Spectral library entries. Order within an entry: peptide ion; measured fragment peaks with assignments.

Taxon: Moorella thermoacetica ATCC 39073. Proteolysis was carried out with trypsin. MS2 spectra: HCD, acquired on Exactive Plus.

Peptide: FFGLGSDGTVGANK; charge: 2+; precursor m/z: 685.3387
- 101.0712 | 4 internal GA-CO
- 102.0552 | 4
- 110.0714 | 11
- 115.0866 | 3
- 120.0808 | 100 imm. F
- 126.0916 | 2
- 129.0656 | 2 internal GA
- 129.1022 | 27 y1-H2O
- 130.0863 | 7 y1-NH3
- 131.1176 | 4
- 133.0430 | 2
- 136.0755 | 38
- 141.1020 | 3
- 143.1177 | 20 internal GL-CO
- 147.1126 | 11 y1
- 155.0813 | 3
- 157.1338 | 4
- 159.0762 | 2 internal GT
- 159.0914 | 4
- 169.0968 | 3
- 169.1333 | 3
- 171.1126 | 10 internal GL
- 173.0918 | 2
- 173.1283 | 4 internal TV-CO
- 175.0862 | 3
- 175.1187 | 16
- 183.1124 | 2 internal TV-H2O
- 183.1483 | 4
- 185.1278 | 3
- 185.1646 | 4
- 186.0874 | 2 internal AN
- 193.0969 | 2
- 197.1283 | 3
- 199.1803 | 2
- 200.1386 | 3
- 201.1230 | 5 internal TV
- 205.0970 | 4 internal FG
- 211.1436 | 2
- 213.1594 | 2
- 215.1387 | 3
- 219.1493 | 2
- 225.0432 | 2
- 225.1235 | 2
- 226.1184 | 6
- 227.1021 | 2
- 228.1337 | 4 internal GLG
- 235.1436 | 8
- 239.0945 | 3
- 240.1340 | 2 internal LGS-H2O
- 242.1491 | 6
- 244.1286 | 3 y2-NH3
- 254.1490 | 2
- 258.1445 | 3 internal LGS
- 261.1552 | 10 y2
- 263.1383 | 3
- 266.1491 | 3
- 267.1486 | 63 a2
- 273.1607 | 2
- 295.1434 | 29 b2
- 307.1429 | 2
- 315.1636 | 2 y3-NH3
- 318.1816 | 3 internal FGL
- 332.1928 | 3 y3
- 341.2186 | 2
- 347.2071 | 2
- 352.1648 | 49 b3
- 355.0694 | 4
- 359.0279 | 8
- 389.2132 | 23 y4
- 429.0890 | 3
- 430.0891 | 6
- 437.2555 | 6
- 444.2130 | 2 y10-H2O^2
- 448.2136 | 3
- 488.2828 | 8 y5
- 499.2133 | 2
- 529.2703 | 2 y12-H2O^2
- 542.2567 | 3
- 589.3328 | 4 y6
- 616.7961 | 2
- 617.2957 | 2
- 646.3511 | 20 y7
- 664.6965 | 2
- 671.3395 | 2
- 674.3242 | 3
- 676.3304 | 3 parent-H2O^2
- 716.3856 | 2
- 761.3747 | 15 y8
- 775.4109 | 3
- 821.3759 | 5
- 848.4083 | 11 y9
- 854.9369 | 7
- 887.4223 | 7 y10-H2O
- 905.4297 | 36 y10
- 919.5090 | 2
- 1018.5110 | 5 y11
- 1023.5911 | 2
- 1057.5227 | 4 y12-H2O
- 1075.5355 | 22 y12
- 1087.6067 | 2
Estimated confidence: almost certain

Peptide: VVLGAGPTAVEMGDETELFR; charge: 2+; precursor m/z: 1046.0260
- 147.2938 | 3
- 155.0815 | 3 internal GP
- 171.1128 | 13 internal LG
- 171.1490 | 33 a2
- 175.1189 | 18 y1
- 181.0968 | 5 internal PT-H2O
- 183.5361 | 3
- 185.1646 | 3 internal VL-CO
- 197.1281 | 4
- 197.1640 | 3
- 199.1076 | 6 internal PT
- 199.1440 | 46 b2
- 211.1439 | 3
- 213.1597 | 4 internal VL
- 225.1593 | 9
- 228.1342 | 10
- 238.1183 | 8 internal GPT-H2O
- 242.1496 | 11 internal LGA
- 252.1337 | 6 internal PTA-H2O
- 254.1496 | 3
- 256.1285 | 6 internal GPT
- 256.1657 | 4
- 257.1606 | 3
- 267.2062 | 4
- 270.1444 | 7 internal PTA
- 270.1804 | 10 internal VLG
- 271.1768 | 4
- 285.1555 | 9
- 296.1959 | 5
- 299.1709 | 8 internal LGAG
- 299.2072 | 4
- 309.1551 | 10
- 312.2276 | 4 b3
- 313.2227 | 14
- 322.1865 | 11 y2
- 327.1653 | 8 internal AGPT
- 327.2024 | 12
- 341.2184 | 27 internal VLGA
- 353.2184 | 6
- 356.2293 | 4
- 366.1773 | 4
- 369.2111 | 7 internal PTAV
- 369.2500 | 10 b4
- 370.2487 | 9
- 380.1889 | 4
- 384.2269 | 8
- 395.2658 | 10
- 398.2407 | 18
- 408.2242 | 7
- 412.2939 | 8 a5
- 426.2313 | 8
- 435.2720 | 13 y3
- 437.2139 | 8
- 440.2873 | 7 b5
- 452.2951 | 5
- 455.2221 | 7
- 469.3177 | 9
- 479.2593 | 4
- 497.3077 | 7 b6
- 498.2494 | 5
- 526.3012 | 3
- 536.2812 | 7
- 550.2974 | 6
- 554.2935 | 7
- 555.2861 | 4
- 564.3133 | 7 y4
- 568.3052 | 5
- 649.3673 | 8
- 665.3613 | 17 y5
- 667.3760 | 6
- 677.4017 | 3 b8-H2O
- 686.3199 | 3
- 748.4384 | 7 b9-H2O
- 766.4471 | 7 b9
- 776.3969 | 4 y6-H2O
- 794.4021 | 38 y6
- 797.8752 | 10 y14^2
- 826.3821 | 6 y15^2
- 865.5192 | 3 b10
- 891.4291 | 3
- 909.4329 | 13 y7
- 937.9564 | 3 y18-H2O^2
- 938.4482 | 4 y18-NH3^2
- 946.9540 | 6 y18^2
- 966.4523 | 62 y8
- 1037.0194 | 4 parent-H2O^2
- 1037.5192 | 6 parent-NH3^2
- 1097.4921 | 57 y9
- 1208.5243 | 13 y10-H2O
- 1226.5348 | 100 y10
- 1325.6023 | 71 y11
- 1396.6406 | 37 y12
- 1497.6847 | 13 y13
- 1576.7310 | 5 y14-H2O
- 1594.7412 | 65 y14
- 1633.7504 | 5 y15-H2O
- 1651.7631 | 71 y15
- 1722.7992 | 14 y16
- 1779.8197 | 26 y17
- 1892.9080 | 8 y18
Estimated confidence: almost certain

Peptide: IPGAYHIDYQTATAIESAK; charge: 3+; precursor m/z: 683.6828
- 143.1174 | 14
- 145.0969 | 17
- 147.1125 | 44 y1
- 155.0811 | 25
- 157.1331 | 14
- 159.0913 | 16
- 169.1331 | 13
- 173.0919 | 19
- 173.1284 | 15
- 175.1187 | 50
- 183.1489 | 34 a2
- 185.1282 | 16
- 185.1646 | 17
- 187.1438 | 14
- 197.1279 | 15
- 199.1073 | 15
- 199.1802 | 61
- 201.1230 | 20 y2-NH3
- 211.1440 | 18 b2
- 212.1028 | 16
- 215.1389 | 17
- 218.1493 | 22 y2
- 219.1487 | 19
- 221.1283 | 12
- 225.0423 | 15
- 226.1183 | 26 internal PGA
- 227.1751 | 28
- 229.1170 | 12
- 239.0943 | 22
- 243.1322 | 16
- 244.1646 | 30
- 247.1431 | 16
- 251.1027 | 12
- 253.0928 | 22
- 263.6241 | 14
- 299.0607 | 12
- 305.1815 | 57 y3
- 355.0689 | 48
- 359.0278 | 88
- 361.1876 | 13
- 377.6787 | 61
- 393.7145 | 18
- 416.2146 | 17 y4-H2O
- 429.0883 | 75
- 429.1791 | 15
- 434.2232 | 56 y4
- 445.2126 | 17
- 459.2114 | 19
- 467.7235 | 29
- 482.1981 | 22
- 498.2460 | 15
- 509.2432 | 15
- 523.2360 | 37
- 524.2595 | 13
- 526.2403 | 63 internal PGAYH
- 527.2360 | 13
- 542.2702 | 16
- 547.3073 | 44 y5
- 564.7565 | 42
- 600.2706 | 14
- 611.3342 | 14
- 618.3459 | 53 y6
- 621.3002 | 12 b11-H2O^2
- 634.3060 | 16
- 639.3234 | 50 b6
- 639.9800 | 15
- 640.3176 | 33
- 650.8010 | 12
- 651.3004 | 15
- 657.2973 | 24
- 672.3693 | 14
- 689.3771 | 18
- 719.3910 | 100 y7
- 754.3474 | 42
- 755.3400 | 16
- 772.4359 | 12
- 781.3605 | 27
- 786.4247 | 58
- 790.4299 | 71 y8
- 847.4198 | 13
- 867.4331 | 15 b8
- 889.4210 | 15
- 891.4777 | 83 y9
- 917.4106 | 29
- 919.9513 | 13 y17^2
- 920.4541 | 16 y17^2 13C
- 934.4417 | 17
- 935.4654 | 16
- 968.4788 | 31 y18^2
- 1002.5090 | 20 y10-NH3
- 1006.5010 | 16
- 1019.5311 | 13 y10
- 1030.4944 | 17 b9
- 1045.4724 | 22
- 1119.5929 | 14
- 1182.5913 | 16 y11
- 1183.5275 | 32
- 1282.5961 | 18
- 1297.6268 | 26 y12
- 1410.7094 | 14 y13
Estimated confidence: almost certain